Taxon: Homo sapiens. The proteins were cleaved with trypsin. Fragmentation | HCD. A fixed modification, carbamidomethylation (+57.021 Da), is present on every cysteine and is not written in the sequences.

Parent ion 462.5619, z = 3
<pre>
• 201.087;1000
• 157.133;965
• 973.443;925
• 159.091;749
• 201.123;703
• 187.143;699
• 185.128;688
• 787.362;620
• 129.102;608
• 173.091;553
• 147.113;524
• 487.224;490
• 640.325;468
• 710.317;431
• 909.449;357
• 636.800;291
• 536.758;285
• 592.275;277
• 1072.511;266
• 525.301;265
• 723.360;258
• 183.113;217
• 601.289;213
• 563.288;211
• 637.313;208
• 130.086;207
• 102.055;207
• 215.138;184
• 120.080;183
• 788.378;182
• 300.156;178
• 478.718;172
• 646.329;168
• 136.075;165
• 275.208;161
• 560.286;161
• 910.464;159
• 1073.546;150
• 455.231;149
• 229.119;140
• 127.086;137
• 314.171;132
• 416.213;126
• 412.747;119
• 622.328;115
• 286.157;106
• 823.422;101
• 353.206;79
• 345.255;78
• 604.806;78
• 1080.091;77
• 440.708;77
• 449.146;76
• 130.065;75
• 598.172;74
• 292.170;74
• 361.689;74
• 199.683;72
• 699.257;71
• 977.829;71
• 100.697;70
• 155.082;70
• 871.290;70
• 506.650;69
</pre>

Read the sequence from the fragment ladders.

The precursor sits at m/z 462.5619 with charge 3+, so the neutral mass is 1384.664 Da.

y series, C-terminal end first, starting from the mass of water plus a proton (19.018):
y1 147.113: +128.095 = K
y2 275.208: +128.095 = K
y4 525.301: +250.093 = tentatively S + Y, order unknown
y5 640.325: +115.024 = D
y6 787.362: +147.037 = M(+15.99)
y7 973.443: +186.081 = W
y8 1072.511: +99.068 = V
From the last y ion to the intact peptide (MH+): 313.16 = a gap (residues unknown)

b series | from N-terminus | start H+ (1.007):
b2 185.128: +184.121 = tentatively A + L/I, order unknown
b3 314.171: +129.043 = E

Sequence with mass gaps: <184.121>EVWM[Oxidation]D<250.093>KK.

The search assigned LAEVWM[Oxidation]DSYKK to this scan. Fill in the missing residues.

The gap of 184.121 is LA, calculated 184.121.
The gap of 250.093 is SY, calculated 250.095.
The peptide's calculated mass is 1384.670 Da.

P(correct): 99%
Annotated peaks: 102.055 is imm E; 129.102 is y1-H2O; 130.086 is y1-NH3; 136.075 is imm Y; 147.113 is y1; 157.133 is a2; 159.091 is imm W; 173.091 is int(AE-CO); 185.128 is b2; 201.087 is int(AE); 201.123 is int(EV-CO); 229.119 is int(EV); 275.208 is y2; 286.157 is int(VW); 300.156 is int(AEV); 314.171 is b3; 449.146 is int(WM[Oxidation]D); 478.718 is y7-NH3++; 487.224 is y7++; 525.301 is y4; 536.758 is y8++; 592.275 is y9-H2O++; 601.289 is y9++; 622.328 is y5-H2O; 636.800 is y10++; 640.325 is y5; 787.362 is y6; 909.449 is y7-CH4SO; 973.443 is y7; 1072.511 is y8